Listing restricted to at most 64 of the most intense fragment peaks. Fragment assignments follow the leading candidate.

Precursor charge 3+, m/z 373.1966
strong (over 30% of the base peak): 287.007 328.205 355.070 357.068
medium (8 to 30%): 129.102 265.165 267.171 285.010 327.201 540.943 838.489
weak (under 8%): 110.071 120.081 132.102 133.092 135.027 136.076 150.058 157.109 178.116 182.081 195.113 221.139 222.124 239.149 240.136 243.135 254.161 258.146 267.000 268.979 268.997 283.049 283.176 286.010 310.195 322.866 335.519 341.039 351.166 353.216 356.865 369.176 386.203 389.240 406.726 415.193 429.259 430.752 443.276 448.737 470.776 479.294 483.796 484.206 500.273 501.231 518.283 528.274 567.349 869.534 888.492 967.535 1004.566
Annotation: y(1) at 132.102, y(3) at 389.240, y(4) at 518.283, b(2) at 258.146, b(3) at 386.203, b(4) at 501.231, y(2)-H2O at 243.135, y(4)-H2O at 500.273, b(2)-H2O at 240.136, b(3)-NH3 at 369.176, b(4)-NH3 at 484.206
Shortlist:
1. KEQDVEKEL (0.90)
Modified residues: none
Elemental formula: C47H80N12O19
Monoisotopic mass: 1116.5663 Da
Intensity explained: 5%
Source protein: Endoplasmic reticulum membrane sensor NFE2L1 (NFE2L1, Q14494)
Organism: Homo sapiens
Observed mass: 1116.568 Da
Residues the ladder does not order: K1-E2, K7-E8

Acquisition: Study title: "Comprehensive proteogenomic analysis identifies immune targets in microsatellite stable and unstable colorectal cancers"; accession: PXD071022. organism=Homo sapiens. The sample: material: primary tumor tissue (colon); clinical group: colorectal adenocarcinoma; extract: HLA class I peptides (W6/32 immunoprecipitation). These are peptides measured without any protease digest. Source instrument: Orbitrap Ascend.